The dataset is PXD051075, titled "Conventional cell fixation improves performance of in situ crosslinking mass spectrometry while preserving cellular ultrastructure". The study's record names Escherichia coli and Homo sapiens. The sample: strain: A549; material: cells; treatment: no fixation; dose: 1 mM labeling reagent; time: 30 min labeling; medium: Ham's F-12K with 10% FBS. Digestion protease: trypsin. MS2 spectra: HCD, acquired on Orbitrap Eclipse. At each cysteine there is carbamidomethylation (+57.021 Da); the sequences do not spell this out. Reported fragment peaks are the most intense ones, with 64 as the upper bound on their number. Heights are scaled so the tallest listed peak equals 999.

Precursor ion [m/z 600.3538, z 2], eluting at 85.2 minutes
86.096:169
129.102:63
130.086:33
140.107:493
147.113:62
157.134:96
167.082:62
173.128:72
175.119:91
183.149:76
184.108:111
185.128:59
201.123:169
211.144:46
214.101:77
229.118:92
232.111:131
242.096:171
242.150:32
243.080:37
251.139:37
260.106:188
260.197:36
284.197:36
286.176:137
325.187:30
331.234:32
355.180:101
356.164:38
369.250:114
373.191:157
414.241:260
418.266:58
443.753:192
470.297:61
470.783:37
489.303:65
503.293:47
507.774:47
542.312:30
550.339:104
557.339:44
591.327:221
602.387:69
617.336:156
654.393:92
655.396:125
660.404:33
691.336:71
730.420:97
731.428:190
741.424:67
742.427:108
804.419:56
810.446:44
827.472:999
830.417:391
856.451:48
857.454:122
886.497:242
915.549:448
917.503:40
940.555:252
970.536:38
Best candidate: SLLPEK[+56.0262]TVTR - doubtful, 25%
Measured neutral mass: 1198.693 Da
Peak annotations: 86.096 = immonium L/I, 173.128 = a2, 175.119 = y1, 201.123 = b2, 443.753 = y7 2+, 660.404 = y5, 886.497 = y7